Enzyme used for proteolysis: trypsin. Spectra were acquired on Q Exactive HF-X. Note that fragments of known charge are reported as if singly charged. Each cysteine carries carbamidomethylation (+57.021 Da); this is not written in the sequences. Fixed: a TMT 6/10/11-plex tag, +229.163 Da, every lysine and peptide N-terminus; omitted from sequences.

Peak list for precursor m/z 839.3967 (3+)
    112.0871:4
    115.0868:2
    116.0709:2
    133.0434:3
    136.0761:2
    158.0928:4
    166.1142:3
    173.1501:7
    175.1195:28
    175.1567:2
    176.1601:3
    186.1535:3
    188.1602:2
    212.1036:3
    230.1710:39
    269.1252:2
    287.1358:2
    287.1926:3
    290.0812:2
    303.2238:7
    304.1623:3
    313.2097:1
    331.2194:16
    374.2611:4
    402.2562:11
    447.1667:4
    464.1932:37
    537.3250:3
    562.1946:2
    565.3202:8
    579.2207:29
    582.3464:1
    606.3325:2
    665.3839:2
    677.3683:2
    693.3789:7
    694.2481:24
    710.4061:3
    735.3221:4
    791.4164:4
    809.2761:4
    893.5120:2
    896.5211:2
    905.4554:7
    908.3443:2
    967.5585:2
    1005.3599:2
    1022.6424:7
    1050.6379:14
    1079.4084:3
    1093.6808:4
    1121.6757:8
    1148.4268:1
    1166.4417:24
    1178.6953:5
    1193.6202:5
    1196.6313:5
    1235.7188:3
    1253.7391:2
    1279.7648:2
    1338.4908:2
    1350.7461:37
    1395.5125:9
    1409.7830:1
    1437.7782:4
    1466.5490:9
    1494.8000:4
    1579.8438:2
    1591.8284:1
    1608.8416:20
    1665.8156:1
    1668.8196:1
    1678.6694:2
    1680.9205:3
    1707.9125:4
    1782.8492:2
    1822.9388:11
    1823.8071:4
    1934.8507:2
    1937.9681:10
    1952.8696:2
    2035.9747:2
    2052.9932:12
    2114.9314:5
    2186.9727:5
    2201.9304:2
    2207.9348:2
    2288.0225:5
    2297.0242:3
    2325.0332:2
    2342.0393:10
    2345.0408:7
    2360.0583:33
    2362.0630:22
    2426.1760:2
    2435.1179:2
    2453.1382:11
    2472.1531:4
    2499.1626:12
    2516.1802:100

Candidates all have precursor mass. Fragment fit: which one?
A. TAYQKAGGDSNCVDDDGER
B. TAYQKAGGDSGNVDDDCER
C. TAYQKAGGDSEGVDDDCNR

Candidate B, TAYQKAGGDSGNVDDDCER. Series b and y, matched ions: 20 for A, 30 for B and 20 for C.

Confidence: secure
What each peak is: imm R-NH3 = 112.0871, imm C(cam) = 133.0434, imm Y = 136.0761, y1-NH3 = 158.0928, y1 = 175.1195, whole tag = 230.1710, y2-NH3 = 287.1358, int CE = 290.0812, a1 = 303.2238, y2 = 304.1623, b1 = 331.2194, a2 = 374.2611, b2 = 402.2562, y3-NH3 = 447.1667, y3 = 464.1932, a3 = 537.3250, y4-NH3 = 562.1946, b3 = 565.3202, y4 = 579.2207, a4 = 665.3839, b4 = 693.3789, y5 = 694.2481, y6 = 809.2761, y7 = 908.3443, y8-NH3 = 1005.3599, a5 = 1022.6424, b5 = 1050.6379, y9 = 1079.4084, a6 = 1093.6808, b6 = 1121.6757, y10-H2O = 1148.4268, y10 = 1166.4417, b7 = 1178.6953, b8 = 1235.7188, y12 = 1338.4908, b9 = 1350.7461, y13 = 1395.5125, a10 = 1409.7830, b10 = 1437.7782, y14 = 1466.5490, b11 = 1494.8000, b12-NH3 = 1591.8284, b12 = 1608.8416, b13 = 1707.9125, b14 = 1822.9388, y15 = 1823.8071, y16-NH3 = 1934.8507, b15 = 1937.9681, b16-NH3 = 2035.9747, b16 = 2052.9932, y17 = 2114.9314, b18-NH3 = 2325.0332, prec = 2516.1802